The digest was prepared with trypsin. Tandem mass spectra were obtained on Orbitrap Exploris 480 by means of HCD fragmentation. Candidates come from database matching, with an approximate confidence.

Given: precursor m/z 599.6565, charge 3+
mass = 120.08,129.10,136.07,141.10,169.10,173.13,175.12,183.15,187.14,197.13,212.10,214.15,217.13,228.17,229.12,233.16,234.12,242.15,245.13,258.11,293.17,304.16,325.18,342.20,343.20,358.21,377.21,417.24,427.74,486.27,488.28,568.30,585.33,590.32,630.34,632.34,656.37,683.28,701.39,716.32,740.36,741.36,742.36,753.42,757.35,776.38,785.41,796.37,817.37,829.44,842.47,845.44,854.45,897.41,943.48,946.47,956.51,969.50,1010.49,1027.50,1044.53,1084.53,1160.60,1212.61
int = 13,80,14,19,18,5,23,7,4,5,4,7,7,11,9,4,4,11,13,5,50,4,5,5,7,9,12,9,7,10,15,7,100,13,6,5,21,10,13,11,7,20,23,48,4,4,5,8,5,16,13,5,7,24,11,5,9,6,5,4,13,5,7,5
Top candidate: VKPFLQN[Deamidated]DTPAPAIER
Confidence in the match: 0.90
Other candidates: VKPFLQ[Deamidated]NDTPAPAIER (confidence 0.10)
Same sequence; the site is what is uncertain.
Elemental formula: C81H129N21O25
Calculated monoisotopic mass: 1795.9468 Da
Error: +0.5 ppm
Intensity explained: 57%
Observed mass: 1795.948 Da
What each peak is, assuming the first:
  120.08 F immonium
  141.10 int. PA-CO
  169.10 int. PA
  175.12 y1
  214.15 int. LQ-CO
  217.13 int. PF-CO
  228.17 b2
  242.15 int. LQ
  245.13 int. PF
  293.17 y5 2+
  304.16 y2
  358.21 int. PFL
  377.21 y7 2+
  417.24 y3
  427.74 y8 2+
  486.27 int. PFLQ
  488.28 y4
  568.30 y5-NH3
  585.33 y5
  656.37 y6
  716.32 int. PFLQN[Deamidated]D
  753.42 y7
  776.38 y14-H2O 2+
  854.45 y8
  943.48 b8
  969.50 y9
  1027.50 b9-NH3
  1044.53 b9
  1084.53 y10
  1212.61 b11